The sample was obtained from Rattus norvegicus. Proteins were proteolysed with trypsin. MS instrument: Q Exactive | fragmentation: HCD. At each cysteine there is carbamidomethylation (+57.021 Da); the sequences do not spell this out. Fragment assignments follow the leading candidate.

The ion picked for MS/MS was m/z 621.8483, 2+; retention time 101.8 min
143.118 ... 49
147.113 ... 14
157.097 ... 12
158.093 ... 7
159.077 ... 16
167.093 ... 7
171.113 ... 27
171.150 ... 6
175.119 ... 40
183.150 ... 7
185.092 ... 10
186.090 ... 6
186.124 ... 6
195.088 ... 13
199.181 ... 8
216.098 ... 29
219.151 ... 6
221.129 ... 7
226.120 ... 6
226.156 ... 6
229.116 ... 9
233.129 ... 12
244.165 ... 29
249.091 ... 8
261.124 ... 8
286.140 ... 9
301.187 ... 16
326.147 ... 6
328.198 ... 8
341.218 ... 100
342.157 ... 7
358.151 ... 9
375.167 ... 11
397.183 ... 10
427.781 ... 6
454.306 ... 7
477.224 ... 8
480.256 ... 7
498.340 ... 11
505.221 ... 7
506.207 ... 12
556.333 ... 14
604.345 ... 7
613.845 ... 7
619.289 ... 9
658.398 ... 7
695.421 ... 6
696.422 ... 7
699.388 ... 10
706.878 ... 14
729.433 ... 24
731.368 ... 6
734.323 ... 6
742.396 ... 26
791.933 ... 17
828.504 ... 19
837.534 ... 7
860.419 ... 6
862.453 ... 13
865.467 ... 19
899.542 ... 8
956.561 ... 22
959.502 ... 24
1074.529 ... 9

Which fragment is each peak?
147.113: y1 +K | 244.165: y2 +P | 301.187: y3 +G | 658.398: y6 +MLI | 729.433: y7 +A | 828.504: y8 +V | 899.542: y9 +A | 956.561: y10 +G | 159.077: b2 +TG | 216.098: b3 +G | 226.156: y2-H2O | 326.147: b5-H2O | 397.183: b6-H2O

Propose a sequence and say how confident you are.
* TGGAGAVAMLIGPK, 99%

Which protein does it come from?
Hydroxymethylglutaryl-CoA synthase, mitochondrial (Hmgcs2, P22791), residues 208 to 221.

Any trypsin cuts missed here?
None.

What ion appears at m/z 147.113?
It is y1 at m/z 147.113: the last residue (K), charge 1+.